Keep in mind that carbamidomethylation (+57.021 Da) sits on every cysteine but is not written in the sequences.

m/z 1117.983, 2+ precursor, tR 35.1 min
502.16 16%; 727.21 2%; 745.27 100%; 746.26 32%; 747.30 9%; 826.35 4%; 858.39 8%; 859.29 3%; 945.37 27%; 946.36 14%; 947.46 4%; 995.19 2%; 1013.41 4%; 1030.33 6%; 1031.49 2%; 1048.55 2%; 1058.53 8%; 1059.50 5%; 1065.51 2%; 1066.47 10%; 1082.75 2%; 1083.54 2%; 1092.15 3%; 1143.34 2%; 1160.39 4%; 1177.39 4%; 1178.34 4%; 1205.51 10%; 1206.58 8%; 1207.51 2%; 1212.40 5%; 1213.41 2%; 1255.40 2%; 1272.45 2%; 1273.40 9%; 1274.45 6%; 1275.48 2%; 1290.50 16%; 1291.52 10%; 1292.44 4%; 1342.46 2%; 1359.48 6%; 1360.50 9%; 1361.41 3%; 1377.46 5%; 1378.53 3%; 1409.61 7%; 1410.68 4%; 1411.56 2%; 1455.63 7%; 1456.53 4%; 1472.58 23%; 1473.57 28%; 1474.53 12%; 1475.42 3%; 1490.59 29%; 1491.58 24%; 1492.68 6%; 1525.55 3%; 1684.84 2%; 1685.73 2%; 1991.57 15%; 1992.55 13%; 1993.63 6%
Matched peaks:
745.27 y6
858.39 y7
945.37 y8
1058.53 y9
1205.51 y10
1409.61 y12
826.35 b6
1030.33 b8
1177.39 b9
1290.50 b10
1377.46 b11
1490.59 b12
1991.57 b16
727.21 y6-H2O
1013.41 b8-NH3
1160.39 b9-NH3
1272.45 b10-H2O
1273.40 b10-NH3
1359.48 b11-H2O
1360.50 b11-NH3
1472.58 b12-H2O
1473.57 b12-NH3
746.26 y6 13C
859.29 y7 13C
946.36 y8 13C
1031.49 b8 13C
1059.50 y9 13C
1206.58 y10 13C
1274.45 b10-NH3 13C
1291.52 b10 13C
1361.41 b11-NH3 13C
1378.53 b11 13C
1410.68 y12 13C
1474.53 b12-NH3 13C
1491.58 b12 13C
1992.55 b16 13C
Sequence: LCNYCDGFFISIPCEDPK
Confidence: 0.90
Molecular formula: C98H143N23O31S3
Share of listed intensity explained: 81%
Cleavages seen: 7 of 17
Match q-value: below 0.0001
Source protein: Aminotransferase class I/II-fold pyridoxal phosphate-dependent enzyme (B2M23_15610, A0AAC9QWJ9)
Position in protein: 350-367
Protein's organism: Eubacterium limosum
Order taken from the database: L1-D6, G7-F8, P13-D16, P17-K18

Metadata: The sample comes from Eubacterium limosum. Experimental condition: strain: ATCC 8486; genome: CP019962.1; material: cells; treatment: gamma-butyrobetaine as growth substrate; dose: 50 mM; medium: defined anaerobic low salt medium. Cleaved with trypsin. Data were collected on Orbitrap Fusion. The fragment scans are low resolution (about ±0.5 m/z).